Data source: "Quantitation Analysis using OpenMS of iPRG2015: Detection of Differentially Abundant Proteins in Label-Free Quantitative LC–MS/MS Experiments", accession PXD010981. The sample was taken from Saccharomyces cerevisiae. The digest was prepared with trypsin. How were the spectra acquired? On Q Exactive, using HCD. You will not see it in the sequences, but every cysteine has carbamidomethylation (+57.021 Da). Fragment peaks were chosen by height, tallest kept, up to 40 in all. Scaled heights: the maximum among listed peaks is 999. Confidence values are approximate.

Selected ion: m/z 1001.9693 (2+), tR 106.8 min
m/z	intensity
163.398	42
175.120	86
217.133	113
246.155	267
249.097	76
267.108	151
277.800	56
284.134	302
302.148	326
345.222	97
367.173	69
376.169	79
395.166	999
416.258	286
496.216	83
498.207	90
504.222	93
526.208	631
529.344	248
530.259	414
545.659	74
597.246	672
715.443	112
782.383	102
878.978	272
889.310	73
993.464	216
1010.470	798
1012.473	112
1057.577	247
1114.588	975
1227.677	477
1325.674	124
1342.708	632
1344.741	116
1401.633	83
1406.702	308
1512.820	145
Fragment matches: y6 (782.383); y8 +PM (1010.470); y11 +PWI (1406.702); b2 +[Acetyl]-SH (267.108); b3 +Q (395.166); b4 +M (526.208); b5 +A (597.246); b8 +PWI (993.464); y3-H2O (376.169); y4-H2O (504.222); b2-H2O (249.097); a3 (367.173)
Best candidate: [Acetyl]-SHQMAPWIPMFIQSCK - 0.90
Error: -1.1 ppm
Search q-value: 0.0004
Protein: Uncharacterized protein YGR017W (YGR017W, P53210)
Taxon: Saccharomyces cerevisiae
Residues the ladder does not order: S1-H2, P6-I8, P9-M10, F11-K16